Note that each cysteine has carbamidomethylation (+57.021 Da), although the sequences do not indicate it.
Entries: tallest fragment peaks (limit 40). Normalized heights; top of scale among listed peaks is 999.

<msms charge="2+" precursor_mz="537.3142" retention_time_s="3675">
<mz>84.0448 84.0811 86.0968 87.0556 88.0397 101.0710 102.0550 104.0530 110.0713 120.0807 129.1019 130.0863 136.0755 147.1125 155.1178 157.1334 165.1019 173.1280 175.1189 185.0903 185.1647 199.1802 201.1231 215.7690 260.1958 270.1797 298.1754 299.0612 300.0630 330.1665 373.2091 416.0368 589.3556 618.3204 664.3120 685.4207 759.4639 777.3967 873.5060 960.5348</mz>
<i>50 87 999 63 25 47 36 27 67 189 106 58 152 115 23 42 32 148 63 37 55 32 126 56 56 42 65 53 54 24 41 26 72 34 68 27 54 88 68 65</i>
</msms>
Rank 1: LSNGLSLELK
Reliability: very high
Alternatives: none
Modified residues: none | Chemical formula: C47H84N12O16 | Monoisotopic mass: 1072.6128 Da | Mass error: +1.0 ppm | Matched intensity: 61% | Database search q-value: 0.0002 | Observed mass: 1072.614 Da | Residues the ladder does not order: G4-L5, S6-E8
Fragment ions:
* 147.1125 = y1 +K
* 260.1958 = y2 +L
* 589.3556 = y5 +SLE
* 759.4639 = y7 +GL
* 873.5060 = y8 +N
* 960.5348 = y9 +S
* 201.1231 = b2 +LS
* 129.1019 = y1-H2O
* 130.0863 = y1-NH3
* 173.1280 = a2
* 330.1665 = internal SLE
* 84.0448 = Imm-E-H2O
* 84.0811 = Imm-K-NH3
* 86.0968 = Imm-L/I
* 87.0556 = Imm-N
* 102.0550 = Imm-E

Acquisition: Proteolysis: trypsin. Precursors were fragmented using HCD; instrument: Q Exactive HF-X.